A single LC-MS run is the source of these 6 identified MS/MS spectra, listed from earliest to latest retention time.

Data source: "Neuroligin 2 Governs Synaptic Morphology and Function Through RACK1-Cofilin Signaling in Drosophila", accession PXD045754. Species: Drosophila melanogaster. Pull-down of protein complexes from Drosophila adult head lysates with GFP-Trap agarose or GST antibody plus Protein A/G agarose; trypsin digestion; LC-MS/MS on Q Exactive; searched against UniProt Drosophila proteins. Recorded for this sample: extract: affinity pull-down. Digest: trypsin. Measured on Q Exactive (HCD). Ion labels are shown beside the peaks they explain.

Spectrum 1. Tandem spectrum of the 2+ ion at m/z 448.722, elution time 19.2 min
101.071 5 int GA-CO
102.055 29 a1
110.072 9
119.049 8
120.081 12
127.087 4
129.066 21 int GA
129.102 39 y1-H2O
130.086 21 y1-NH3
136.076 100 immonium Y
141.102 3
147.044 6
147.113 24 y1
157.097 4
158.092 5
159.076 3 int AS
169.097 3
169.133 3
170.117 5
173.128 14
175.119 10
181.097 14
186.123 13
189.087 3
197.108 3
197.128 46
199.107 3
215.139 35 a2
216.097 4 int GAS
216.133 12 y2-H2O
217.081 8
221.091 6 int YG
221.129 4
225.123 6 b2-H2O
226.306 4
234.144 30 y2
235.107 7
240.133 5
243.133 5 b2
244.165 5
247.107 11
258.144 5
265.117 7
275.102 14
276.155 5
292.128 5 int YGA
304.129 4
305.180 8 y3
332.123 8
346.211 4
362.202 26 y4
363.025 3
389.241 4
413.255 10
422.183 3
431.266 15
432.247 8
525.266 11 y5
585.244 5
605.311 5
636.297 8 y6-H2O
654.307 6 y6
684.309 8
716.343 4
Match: EIEYGASK
Match confidence: 99%

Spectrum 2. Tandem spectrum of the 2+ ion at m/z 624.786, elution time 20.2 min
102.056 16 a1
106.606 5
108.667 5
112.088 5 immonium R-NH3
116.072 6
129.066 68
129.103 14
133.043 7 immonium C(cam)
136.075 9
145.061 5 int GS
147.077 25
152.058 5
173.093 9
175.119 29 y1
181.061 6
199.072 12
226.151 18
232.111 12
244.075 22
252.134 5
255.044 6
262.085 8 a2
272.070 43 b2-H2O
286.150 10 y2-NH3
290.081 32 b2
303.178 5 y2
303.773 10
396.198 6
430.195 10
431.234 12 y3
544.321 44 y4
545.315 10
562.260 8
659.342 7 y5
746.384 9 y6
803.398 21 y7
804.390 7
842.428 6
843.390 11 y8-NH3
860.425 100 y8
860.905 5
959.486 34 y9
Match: EC[Carbamidomethyl]VGGSDLQQR
Match confidence: 99%

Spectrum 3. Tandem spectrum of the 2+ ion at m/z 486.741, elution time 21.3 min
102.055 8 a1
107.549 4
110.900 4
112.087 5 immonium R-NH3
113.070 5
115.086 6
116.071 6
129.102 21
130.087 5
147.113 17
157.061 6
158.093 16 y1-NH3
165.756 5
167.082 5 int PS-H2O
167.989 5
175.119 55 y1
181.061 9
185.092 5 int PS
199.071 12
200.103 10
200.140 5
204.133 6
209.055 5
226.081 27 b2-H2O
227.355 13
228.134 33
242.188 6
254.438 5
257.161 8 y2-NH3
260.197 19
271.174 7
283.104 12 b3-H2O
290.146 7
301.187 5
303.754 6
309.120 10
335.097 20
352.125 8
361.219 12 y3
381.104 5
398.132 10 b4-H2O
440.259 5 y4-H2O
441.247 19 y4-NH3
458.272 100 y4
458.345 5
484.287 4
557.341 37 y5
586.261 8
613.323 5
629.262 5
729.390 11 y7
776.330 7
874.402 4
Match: ENGDVPSVR
Match confidence: 99%

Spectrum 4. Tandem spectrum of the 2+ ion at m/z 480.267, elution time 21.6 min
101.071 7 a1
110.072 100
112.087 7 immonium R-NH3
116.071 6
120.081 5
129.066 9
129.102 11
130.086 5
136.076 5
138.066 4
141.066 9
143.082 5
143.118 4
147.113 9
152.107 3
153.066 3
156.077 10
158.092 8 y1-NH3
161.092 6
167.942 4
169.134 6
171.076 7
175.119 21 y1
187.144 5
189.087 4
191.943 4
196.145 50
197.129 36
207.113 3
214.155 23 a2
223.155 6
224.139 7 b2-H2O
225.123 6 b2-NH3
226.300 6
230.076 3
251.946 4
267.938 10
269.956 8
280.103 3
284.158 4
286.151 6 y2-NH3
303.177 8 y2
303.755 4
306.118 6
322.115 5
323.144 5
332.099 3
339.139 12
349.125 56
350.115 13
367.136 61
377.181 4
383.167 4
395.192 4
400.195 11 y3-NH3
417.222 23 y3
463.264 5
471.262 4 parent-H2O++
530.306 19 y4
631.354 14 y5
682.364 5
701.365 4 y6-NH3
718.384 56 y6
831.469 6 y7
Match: QLSTLNQR
Match confidence: 99%

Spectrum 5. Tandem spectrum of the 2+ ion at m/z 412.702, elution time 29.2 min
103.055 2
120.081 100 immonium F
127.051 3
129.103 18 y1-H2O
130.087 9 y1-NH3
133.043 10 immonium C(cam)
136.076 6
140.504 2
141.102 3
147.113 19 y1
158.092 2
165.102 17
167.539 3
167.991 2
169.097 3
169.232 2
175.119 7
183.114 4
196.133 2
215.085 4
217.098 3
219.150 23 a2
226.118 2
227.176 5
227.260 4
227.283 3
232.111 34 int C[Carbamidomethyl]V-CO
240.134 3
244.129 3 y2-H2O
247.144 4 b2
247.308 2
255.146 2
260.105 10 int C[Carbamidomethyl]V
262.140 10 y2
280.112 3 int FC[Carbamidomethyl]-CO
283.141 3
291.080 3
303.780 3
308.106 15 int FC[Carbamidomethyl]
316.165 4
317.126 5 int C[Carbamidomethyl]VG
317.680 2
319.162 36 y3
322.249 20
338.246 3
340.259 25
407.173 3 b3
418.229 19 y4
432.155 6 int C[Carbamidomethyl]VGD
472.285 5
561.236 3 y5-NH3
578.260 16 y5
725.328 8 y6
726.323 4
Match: VFC[Carbamidomethyl]VGDK
Match confidence: 99%

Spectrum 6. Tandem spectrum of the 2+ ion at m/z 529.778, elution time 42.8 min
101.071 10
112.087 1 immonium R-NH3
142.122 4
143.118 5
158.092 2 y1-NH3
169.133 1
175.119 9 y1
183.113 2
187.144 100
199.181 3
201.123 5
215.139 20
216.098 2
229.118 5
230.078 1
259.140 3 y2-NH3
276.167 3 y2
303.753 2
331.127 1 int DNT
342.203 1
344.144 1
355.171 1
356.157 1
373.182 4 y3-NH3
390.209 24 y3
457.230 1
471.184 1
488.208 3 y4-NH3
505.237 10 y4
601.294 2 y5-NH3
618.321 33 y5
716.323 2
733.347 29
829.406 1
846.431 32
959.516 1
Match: RHFIDNTR
Match confidence: 99%